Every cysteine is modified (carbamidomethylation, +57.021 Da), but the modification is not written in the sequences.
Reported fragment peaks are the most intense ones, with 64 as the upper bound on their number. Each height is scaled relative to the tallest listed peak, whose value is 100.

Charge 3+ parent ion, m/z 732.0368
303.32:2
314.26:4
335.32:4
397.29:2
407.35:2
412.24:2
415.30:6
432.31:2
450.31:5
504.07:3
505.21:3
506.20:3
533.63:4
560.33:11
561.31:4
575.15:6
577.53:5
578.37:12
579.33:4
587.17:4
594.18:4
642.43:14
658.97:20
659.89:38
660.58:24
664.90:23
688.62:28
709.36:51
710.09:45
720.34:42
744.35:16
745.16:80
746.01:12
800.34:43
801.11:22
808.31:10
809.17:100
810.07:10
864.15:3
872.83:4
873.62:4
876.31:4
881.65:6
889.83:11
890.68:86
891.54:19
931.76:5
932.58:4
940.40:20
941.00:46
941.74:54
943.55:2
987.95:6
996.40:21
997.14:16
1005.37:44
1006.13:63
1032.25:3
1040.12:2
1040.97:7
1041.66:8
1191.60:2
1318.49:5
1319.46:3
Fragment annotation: y3 +GMK 335.32; y4 +N[+0.9840] 450.31; y5 +H 587.17; y7^2+ +VH 412.24; y12 1318.49; y12^2+ 659.89; y13^2+ +V 709.36; y14^2+ +A 745.16; y15^2+ +Q 809.17; y16^2+ +Y 890.68; y17^2+ +T 941.00; y18^2+ +E 1005.37; y19^2+ +A 1040.97; b3 +LAE 314.26; b4 +T 415.30; b5 +Y 578.37; b8 +QAV 876.31; y18-H2O^2+ 996.40; y18-H2O^3+ 664.90; b4-H2O 397.29; b5-H2O 560.33; b5-H2O 13C 561.31; b5 13C 579.33; y12 13C 1319.46
Likeliest peptide: LAETYQAVPIVADVHHN[+0.9840]GMK [95%]
PTMs: deamidation on N17 | Cleavages seen: 12 of 19 | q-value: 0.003 | Order not fixed by the main ion series: P9-D13, V14-H15, G18-K20

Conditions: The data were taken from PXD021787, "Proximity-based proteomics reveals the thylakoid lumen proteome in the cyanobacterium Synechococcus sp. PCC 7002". Organisms in this study: Synechococcus sp. and Picosynechococcus sp. PCC 7002. Recorded for this sample: strain: PCC 7002; material: cells; medium: A+ medium, 37 °C, continuous light; treatment: biotin-phenol 2.5 mM 30 min then H2O2 10 mM 1 min (APEX2 labelling); extract: streptavidin enrichment of biotinylated proteins, on-bead trypsin digest. Enzymatic digestion was performed using trypsin. Data were collected on Q Exactive HF-X. Expect fragment mass errors of up to 0.5 m/z.